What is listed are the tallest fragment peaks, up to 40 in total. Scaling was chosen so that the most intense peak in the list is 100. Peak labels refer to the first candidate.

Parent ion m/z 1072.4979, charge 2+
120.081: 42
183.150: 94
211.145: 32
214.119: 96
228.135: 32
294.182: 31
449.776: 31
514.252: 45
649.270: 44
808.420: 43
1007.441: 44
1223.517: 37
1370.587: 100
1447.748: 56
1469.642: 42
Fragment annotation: 649.270: y6; 1007.441: y9; 1223.517: y11; 1370.587: y12; 1469.642: y13; 214.119: b2; 228.135: int. NI; 120.081: immonium F
Top hit: VNINSFVFTDNMIC[Carbamidomethyl]AGGER (confidence 0.90)
Modifications: carbamidomethylation on C14 | Calculated monoisotopic mass: 2142.9827 Da | Precursor mass error: -0.7 ppm | Intensity explained: 57% | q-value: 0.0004 | From protein: Complement C1s subcomponent (C1S, A0A9L0SXE9) | Residues: 626-644 | Species: Equus caballus

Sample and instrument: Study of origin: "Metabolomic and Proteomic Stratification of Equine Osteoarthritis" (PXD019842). Source organism: Equus caballus. The sample: material: synovial fluid; extract: ProteoMiner depleted. The digest was prepared with trypsin. Measurements were performed with Q Exactive as the instrument.